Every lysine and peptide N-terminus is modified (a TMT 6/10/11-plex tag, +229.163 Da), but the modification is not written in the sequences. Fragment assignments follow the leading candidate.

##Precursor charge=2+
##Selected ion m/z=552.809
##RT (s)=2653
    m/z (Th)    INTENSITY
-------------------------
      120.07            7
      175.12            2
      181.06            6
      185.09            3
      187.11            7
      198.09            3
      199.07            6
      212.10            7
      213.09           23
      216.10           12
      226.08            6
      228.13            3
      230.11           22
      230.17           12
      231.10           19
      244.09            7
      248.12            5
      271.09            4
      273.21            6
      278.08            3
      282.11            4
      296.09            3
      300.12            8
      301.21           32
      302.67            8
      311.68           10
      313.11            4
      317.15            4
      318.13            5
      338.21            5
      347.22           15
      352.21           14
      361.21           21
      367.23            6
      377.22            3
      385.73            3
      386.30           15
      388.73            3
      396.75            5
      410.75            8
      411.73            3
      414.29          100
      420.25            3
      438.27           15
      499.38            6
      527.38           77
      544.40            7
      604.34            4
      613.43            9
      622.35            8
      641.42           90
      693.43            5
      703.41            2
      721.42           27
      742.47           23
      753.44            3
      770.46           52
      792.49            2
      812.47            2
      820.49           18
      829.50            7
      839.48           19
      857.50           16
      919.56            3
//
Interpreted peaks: y1 at 120.07, y2 at 248.12, b1 at 301.21, b2 at 414.29, b3 at 527.38, b4 at 641.42, b5 at 770.46, b6 at 857.50, y2-H2O at 230.11, y2-NH3 at 231.10, y3-H2O at 317.15, y3-NH3 at 318.13, b5-NH3 at 753.44, b6-H2O at 839.48, a1 at 273.21, a2 at 386.30, a3 at 499.38, a4 at 613.43, a5 at 742.47, a6 at 829.50, int. SQ-H2O at 198.09, int. SQ at 216.10, int. NE-H2O at 226.08, int. LN at 228.13, int. NE at 244.09, tag ion at 230.17
Possible sequences: {"AILNESQT": 0.99}
Mods: only the fixed ones
Chemical formula: C44[13C]4H82N11[15N]O17
Calculated mass: 1103.6025 Da
Share of listed intensity explained: 66%
Protein: ATP-dependent zinc metalloprotease YME1L (YME1L, F3YDF1)
Taxon: Drosophila melanogaster
Measured neutral mass: 1103.603 Da
Order not fixed by the main ion series: none

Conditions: In terms of species, the sample is from Drosophila melanogaster. Conditions of this sample: run type: fraction series; strain: w1118; material: thorax (skeletal muscle), male; mixed conditions: age 1 week and 8 weeks; fraction: 15. The digestion used trypsin. Data were collected with HCD fragmentation on Orbitrap Fusion.